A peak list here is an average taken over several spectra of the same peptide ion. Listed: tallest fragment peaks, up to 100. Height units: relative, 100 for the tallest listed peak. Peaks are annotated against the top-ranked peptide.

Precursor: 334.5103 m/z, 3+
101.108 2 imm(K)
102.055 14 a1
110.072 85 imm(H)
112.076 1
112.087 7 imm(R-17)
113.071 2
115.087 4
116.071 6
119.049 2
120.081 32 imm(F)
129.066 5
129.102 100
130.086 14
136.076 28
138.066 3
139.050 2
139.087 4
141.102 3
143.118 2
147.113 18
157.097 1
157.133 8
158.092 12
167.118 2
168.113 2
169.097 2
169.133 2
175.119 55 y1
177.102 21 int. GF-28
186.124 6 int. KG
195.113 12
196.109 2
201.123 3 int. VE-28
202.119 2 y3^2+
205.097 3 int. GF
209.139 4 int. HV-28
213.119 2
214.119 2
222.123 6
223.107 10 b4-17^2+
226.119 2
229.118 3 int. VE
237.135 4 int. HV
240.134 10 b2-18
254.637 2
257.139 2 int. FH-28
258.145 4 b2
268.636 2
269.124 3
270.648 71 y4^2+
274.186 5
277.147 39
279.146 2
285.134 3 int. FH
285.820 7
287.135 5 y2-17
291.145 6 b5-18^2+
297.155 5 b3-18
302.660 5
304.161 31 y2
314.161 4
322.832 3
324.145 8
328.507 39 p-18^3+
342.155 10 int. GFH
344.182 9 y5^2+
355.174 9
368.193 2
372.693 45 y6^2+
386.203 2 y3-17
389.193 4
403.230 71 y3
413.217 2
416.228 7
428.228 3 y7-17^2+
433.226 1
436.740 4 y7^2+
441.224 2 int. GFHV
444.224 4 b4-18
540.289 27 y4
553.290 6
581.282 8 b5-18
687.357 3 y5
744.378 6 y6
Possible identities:
  EKGFHVER 99%
Mods: none
Elemental formula: C44H68N14O13
Monoisotopic mass: 1000.5090 Da
Intensity explained: 63%
Protein match: Cytosol non-specific dipeptidase (pepD, P15288)
Position in protein: 42-49
Order not fixed by the main ion series: none

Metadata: The specimen is from Escherichia coli. Ion dissociation was performed by HCD.